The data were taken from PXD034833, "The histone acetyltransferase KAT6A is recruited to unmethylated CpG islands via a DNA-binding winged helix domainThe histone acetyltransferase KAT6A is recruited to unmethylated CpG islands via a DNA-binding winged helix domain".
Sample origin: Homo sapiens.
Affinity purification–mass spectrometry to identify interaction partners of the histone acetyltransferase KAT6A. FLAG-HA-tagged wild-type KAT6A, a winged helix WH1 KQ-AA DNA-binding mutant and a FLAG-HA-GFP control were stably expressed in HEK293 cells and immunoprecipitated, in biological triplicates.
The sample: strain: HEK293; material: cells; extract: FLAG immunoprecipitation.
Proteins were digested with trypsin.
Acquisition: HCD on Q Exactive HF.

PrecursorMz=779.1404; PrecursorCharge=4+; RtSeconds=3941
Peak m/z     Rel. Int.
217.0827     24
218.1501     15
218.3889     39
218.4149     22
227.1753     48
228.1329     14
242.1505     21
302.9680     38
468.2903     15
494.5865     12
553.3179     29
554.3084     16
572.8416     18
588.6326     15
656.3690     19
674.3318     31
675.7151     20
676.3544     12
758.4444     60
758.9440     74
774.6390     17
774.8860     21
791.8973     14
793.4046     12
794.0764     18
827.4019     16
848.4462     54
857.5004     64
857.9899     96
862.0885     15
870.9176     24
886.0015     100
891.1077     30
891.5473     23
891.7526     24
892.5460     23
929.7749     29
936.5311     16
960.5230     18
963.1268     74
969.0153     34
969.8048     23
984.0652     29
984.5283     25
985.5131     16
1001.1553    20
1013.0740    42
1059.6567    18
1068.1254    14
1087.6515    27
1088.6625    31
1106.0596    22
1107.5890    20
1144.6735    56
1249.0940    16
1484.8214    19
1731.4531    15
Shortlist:
* LLTDSSTDALEKVSTSNEDFSLKDDALAK, high, 90%
Modifications: none
Molecular formula: C132H217N33O53
Precursor mass error: +0.8 ppm
Matched intensity: 20%
Bonds covered: 9 of 28
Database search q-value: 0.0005
From protein: Probable helicase senataxin (SETX, Q7Z333)
Position in protein: 746-774
Taxon: Homo sapiens
Marked peaks: 218.1501: y2, 960.5230: y9, 1107.5890: y10, 554.3084: y10++, 827.4019: y15++, 870.9176: y16++, 1249.0940: y23++, 862.0885: y24+++, 891.1077: y25+++, 963.1268: y27+++, 227.1753: b2, 774.6390: precursor-H2O++++, 774.8860: precursor-NH3++++